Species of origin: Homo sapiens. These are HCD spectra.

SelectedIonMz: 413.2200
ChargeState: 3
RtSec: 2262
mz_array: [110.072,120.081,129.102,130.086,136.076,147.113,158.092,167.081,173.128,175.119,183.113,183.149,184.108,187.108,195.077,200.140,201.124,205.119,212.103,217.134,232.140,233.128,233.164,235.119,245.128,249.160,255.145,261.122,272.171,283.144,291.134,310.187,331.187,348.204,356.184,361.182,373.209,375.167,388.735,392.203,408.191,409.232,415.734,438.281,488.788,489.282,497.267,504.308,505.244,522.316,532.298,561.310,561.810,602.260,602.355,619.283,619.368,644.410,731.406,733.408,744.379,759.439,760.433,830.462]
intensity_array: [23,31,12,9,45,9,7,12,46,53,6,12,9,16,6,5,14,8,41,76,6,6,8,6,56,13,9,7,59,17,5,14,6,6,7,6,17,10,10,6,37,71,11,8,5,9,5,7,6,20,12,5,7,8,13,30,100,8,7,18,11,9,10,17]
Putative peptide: PFYPNPLHPR
Estimated confidence: 0.99
Other possibilities: -
Modifications: none | Monoisotopic mass: 1236.6404 Da | Precursor error: -1.8 ppm | Intensity explained: 69% | Bonds covered: 8 of 9 | From protein: F-box only protein 7 (FBXO7, Q9Y3I1) | Position in protein: 423-432 | Neutral mass: 1236.638 Da | Order not shown by the fragments: P1-F2
Assignments: 110.07: imm H | 120.08: imm F | 136.08: imm Y | 158.09: y1-NH3 | 175.12: y1 | 184.11: PN-CO internal | 205.12: y3 2+ | 212.10: PN internal | 217.13: a2 | 233.13: YP-CO internal | 235.12: HP internal | 245.13: b2 | 255.15: y2-NH3 | 261.12: YP internal | 272.17: y2 | 310.19: y5 2+ | 348.20: PLH internal | 375.17: YPN internal | 392.20: y3-NH3 | 408.19: b3 | 409.23: y3 | 415.73: y7 2+ | 497.27: y8 2+ | 505.24: b4 | 522.32: y4 | 602.26: b5-NH3 | 619.28: b5 | 619.37: y5 | 733.41: y6 | 830.46: y7